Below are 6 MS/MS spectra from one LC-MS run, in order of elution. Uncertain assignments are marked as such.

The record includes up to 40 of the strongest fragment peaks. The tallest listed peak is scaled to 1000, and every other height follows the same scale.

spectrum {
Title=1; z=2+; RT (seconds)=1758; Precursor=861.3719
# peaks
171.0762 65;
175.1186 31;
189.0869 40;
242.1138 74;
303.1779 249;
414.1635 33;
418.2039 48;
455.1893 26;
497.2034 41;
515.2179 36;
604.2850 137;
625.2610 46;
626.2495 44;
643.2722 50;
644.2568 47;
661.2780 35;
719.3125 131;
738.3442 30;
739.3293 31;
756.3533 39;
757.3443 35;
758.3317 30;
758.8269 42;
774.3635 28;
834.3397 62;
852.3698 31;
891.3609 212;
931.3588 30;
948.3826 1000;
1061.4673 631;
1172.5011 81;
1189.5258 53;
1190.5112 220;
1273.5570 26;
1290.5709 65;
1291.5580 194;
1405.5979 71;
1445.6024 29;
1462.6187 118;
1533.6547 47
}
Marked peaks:
- 175.12: y1
- 303.18: y2
- 418.20: y3
- 604.29: y4
- 719.31: y5
- 834.34: y6
- 891.36: y7
- 948.38: y8
- 1061.47: y9
- 1189.53: y10
- 1290.57: y11
- 1405.60: y12
- 1462.62: y13
- 1533.65: y14
- 189.09: b2
- 661.28: b7
- 774.36: b8
- 931.36: y8-NH3
- 1172.50: y10-NH3
- 1273.56: y11-NH3
- 1445.60: y13-NH3
- 758.33: y14-H2O²⁺
- 758.83: y14-NH3²⁺
- 171.08: b2-H2O
- 242.11: b3-H2O
- 414.16: b5-H2O
- 643.27: b7-H2O
- 644.26: b7-NH3
- 756.35: b8-H2O
- 757.34: b8-NH3
- 852.37: precursor-H2O²⁺
Top hit: STAGN[Deamidated]TQLGGDDWDQR, more likely than not, 65%; else STAGNTQ[Deamidated]LGGDDWDQR, less likely, 30%

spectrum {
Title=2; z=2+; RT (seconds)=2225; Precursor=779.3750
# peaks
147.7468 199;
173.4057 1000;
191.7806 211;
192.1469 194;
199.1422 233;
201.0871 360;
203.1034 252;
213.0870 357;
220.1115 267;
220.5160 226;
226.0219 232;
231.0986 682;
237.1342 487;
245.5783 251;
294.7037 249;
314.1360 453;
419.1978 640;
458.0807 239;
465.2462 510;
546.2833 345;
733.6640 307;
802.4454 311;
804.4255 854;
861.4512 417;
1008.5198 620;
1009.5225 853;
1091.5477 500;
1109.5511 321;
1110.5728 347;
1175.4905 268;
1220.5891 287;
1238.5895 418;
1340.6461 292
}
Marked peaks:
- 237.13: b2
- 465.25: b4
- 804.43: b7
- 861.45: b8
- 1008.52: b9
- 1109.55: b10
- 1238.59: b11
- 201.09: y2-H2O
- 1091.55: b10-H2O
- 546.28: b10-H2O²⁺
- 1220.59: b11-H2O
Top hit: VHIDPLEGFTETEA, almost certain, 99%
Formula: C69H104N16O25
Error: -0.3 ppm
Explained intensity: 39%

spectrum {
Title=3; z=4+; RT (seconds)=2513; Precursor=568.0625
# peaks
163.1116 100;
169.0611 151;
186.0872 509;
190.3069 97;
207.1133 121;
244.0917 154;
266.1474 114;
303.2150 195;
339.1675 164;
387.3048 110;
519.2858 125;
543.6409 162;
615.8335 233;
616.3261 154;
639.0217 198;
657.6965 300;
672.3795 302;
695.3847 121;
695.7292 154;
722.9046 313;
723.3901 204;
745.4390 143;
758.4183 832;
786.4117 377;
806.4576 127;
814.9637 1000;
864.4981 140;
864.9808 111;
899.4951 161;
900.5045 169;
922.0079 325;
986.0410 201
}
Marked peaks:
- 303.22: y2
- 519.29: y4
- 615.83: y10²⁺
- 672.38: y11²⁺
- 722.90: y12²⁺
- 758.42: y13²⁺
- 814.96: y14²⁺
- 543.64: y14³⁺
- 864.50: y15²⁺
- 922.01: y16²⁺
- 986.04: y18²⁺
- 657.70: y18³⁺
- 695.38: y19³⁺
- 186.09: b2
- 806.46: y14-NH3²⁺
- 169.06: b2-NH3
- 339.17: b4-NH3
- 244.09: int(GAD)
Top hit: ANLGADVLATLHNSFLLTN[Deamidated]KR, highly likely, 95%
Formula: C100H165N29O31
Error: -0.8 ppm
Explained intensity: 71%

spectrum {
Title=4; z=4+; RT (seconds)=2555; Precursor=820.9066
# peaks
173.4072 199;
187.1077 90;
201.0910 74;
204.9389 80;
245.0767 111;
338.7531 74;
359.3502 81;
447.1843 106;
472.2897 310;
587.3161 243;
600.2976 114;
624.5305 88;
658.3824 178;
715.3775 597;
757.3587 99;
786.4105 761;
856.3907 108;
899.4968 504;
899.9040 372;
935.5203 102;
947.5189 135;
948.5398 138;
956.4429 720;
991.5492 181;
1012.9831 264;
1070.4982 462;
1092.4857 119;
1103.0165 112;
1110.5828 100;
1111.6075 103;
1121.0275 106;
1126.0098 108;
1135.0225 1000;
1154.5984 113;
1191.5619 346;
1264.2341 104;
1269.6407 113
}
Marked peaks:
- 472.29: y4
- 587.32: y5
- 715.38: y6
- 786.41: y7
- 899.50: y8
- 187.11: b2
- 899.90: b17²⁺
- 956.44: b18²⁺
- 1012.98: b19²⁺
- 1070.50: b20²⁺
- 1135.02: b21²⁺
- 1191.56: b22²⁺
- 1126.01: b21-H2O²⁺
- 245.08: int(DE)
Top hit: SVTEGHPDKM[Oxidation]ADQISDAILDEILAQDPISR, more likely than not, 80%; else something else, less likely, 20%

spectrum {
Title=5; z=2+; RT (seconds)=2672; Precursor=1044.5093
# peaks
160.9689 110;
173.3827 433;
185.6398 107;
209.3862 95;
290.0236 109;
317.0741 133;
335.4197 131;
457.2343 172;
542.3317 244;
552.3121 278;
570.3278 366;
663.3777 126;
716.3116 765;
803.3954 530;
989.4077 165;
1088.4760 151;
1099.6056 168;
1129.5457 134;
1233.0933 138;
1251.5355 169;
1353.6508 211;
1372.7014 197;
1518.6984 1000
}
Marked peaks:
- 716.31: y7
- 989.41: y10
- 1088.48: y11
- 1251.54: y12
- 1518.70: y15
- 457.23: b6
- 570.33: b7
- 1099.61: b12
- 1372.70: b15
- 552.31: b7-H2O
- 542.33: a7
Top hit: AGASLGIPGLYVTGDPGGIDEE, highly likely, 90%
Formula: C91H142N22O34
Error: -0.9 ppm
Explained intensity: 62%

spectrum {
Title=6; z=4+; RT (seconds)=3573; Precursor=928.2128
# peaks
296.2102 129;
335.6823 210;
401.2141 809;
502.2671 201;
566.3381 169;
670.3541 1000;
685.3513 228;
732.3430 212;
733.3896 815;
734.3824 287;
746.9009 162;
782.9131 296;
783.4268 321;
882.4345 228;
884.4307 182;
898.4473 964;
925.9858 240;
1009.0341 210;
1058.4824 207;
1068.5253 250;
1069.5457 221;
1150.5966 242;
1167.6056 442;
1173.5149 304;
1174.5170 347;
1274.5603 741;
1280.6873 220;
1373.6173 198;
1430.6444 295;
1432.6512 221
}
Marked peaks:
- 401.21: y3
- 502.27: y4
- 670.35: y6
- 335.68: y6²⁺
- 898.45: y8
- 1058.48: y9
- 1173.51: y10
- 1274.56: y11
- 1373.62: y12
- 1430.64: y13
- 685.35: b8
- 1068.53: b13
- 1167.61: b14
- 1280.69: b15
- 882.43: b11-H2O
- 1174.52: y10 13C
Top hit: GVGEAGTIGSAPAVINAVVDALSDLGVTDC[Carbamidomethyl]PMPATPER with an M+2 precursor, highly likely, 90%
Formula: C157H259N43O56S2
Explained intensity: 64%

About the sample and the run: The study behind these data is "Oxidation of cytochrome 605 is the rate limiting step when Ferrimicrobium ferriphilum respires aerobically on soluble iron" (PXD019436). The sample originates from Ferrimicrobium acidiphilum DSM 19497. The sample: strain: DSM 19497; material: cells. Protease used: trypsin. For these measurements the instrument was Orbitrap Fusion and fragmentation was done by HCD.